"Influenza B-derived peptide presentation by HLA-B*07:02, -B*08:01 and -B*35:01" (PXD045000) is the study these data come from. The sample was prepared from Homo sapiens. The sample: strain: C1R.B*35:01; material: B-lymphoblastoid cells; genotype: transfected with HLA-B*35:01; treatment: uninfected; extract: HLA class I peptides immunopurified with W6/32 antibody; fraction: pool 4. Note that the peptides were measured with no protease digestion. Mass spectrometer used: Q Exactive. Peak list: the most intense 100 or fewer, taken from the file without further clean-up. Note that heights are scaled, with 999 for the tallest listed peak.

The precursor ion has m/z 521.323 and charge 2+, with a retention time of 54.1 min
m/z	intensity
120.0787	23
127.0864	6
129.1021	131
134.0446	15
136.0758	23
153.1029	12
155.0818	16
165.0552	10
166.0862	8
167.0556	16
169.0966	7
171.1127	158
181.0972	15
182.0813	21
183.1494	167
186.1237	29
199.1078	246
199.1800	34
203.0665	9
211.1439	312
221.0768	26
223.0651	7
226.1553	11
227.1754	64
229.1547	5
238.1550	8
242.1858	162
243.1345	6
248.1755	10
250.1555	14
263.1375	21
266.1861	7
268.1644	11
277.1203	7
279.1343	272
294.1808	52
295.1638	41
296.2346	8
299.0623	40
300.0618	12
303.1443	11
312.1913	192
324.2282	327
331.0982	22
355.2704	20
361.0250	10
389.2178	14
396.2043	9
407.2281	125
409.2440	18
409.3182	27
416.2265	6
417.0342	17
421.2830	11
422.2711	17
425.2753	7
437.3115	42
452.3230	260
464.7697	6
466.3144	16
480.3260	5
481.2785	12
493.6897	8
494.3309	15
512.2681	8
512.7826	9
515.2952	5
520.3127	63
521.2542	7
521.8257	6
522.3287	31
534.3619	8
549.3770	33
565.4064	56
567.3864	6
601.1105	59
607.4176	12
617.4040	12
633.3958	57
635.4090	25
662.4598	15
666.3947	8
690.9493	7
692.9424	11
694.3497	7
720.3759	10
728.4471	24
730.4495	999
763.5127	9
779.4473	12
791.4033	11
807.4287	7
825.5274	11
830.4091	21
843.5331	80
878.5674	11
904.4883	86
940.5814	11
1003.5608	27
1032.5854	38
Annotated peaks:
182.0813: y1+
279.1343: y2+
407.2281: y3+
633.3958: y5+
730.4495: y6+
843.5331: y7+
422.2711: y7++
940.5814: y8+
199.1078: b2+
312.1913: b3+
409.2440: b4+
635.4090: b6+
763.5127: b7+
389.2178: y3-H2O+
181.0972: b2-H2O+
294.1808: b3-H2O+
617.4040: b6-H2O+
171.1127: a2+
607.4176: a6+
183.1494: internal PL-CO
199.1800: internal LI-CO
211.1439: internal PL
226.1553: internal KP
227.1754: internal LI
242.1858: internal IK
324.2282: internal LPL
355.2704: internal LIK
421.2830: internal PLPL
437.3115: internal LPLI
452.3230: internal PLIK
534.3619: internal PLPLI
549.3770: internal PLIKP
662.4598: internal PLPLIK
136.0758: Y immonium
Top hit: TPLPLIKPY
Confidence: 99%
Measured neutral mass: 1040.631 Da
Order not fixed by the main ion series: none